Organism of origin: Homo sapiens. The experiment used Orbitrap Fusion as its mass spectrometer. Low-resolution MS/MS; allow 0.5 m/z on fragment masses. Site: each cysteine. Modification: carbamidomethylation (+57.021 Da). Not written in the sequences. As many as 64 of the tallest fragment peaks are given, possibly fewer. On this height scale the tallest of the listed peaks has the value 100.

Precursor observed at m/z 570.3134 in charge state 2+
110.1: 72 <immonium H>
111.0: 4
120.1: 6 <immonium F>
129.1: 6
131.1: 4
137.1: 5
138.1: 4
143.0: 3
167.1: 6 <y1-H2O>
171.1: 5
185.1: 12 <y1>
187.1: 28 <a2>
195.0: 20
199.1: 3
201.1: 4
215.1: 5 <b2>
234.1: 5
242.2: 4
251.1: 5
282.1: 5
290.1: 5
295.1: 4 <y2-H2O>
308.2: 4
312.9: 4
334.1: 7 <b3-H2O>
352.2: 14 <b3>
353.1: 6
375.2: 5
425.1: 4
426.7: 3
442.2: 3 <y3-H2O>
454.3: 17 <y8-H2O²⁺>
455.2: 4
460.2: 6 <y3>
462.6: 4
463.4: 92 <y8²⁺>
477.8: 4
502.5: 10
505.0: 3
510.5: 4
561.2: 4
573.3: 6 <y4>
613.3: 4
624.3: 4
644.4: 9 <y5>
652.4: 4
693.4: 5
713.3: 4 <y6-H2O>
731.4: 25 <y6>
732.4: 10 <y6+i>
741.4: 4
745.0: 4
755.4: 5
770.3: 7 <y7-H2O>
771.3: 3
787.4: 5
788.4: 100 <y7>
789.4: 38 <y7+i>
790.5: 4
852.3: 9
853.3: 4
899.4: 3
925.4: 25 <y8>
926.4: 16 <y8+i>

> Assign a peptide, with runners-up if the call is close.
TLHGSALFQR(+10) (prob. 0.99)

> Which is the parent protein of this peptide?
Polyribonucleotide nucleotidyltransferase 1, mitochondrial (PNPT1, Q8TCS8), residues 379 to 388.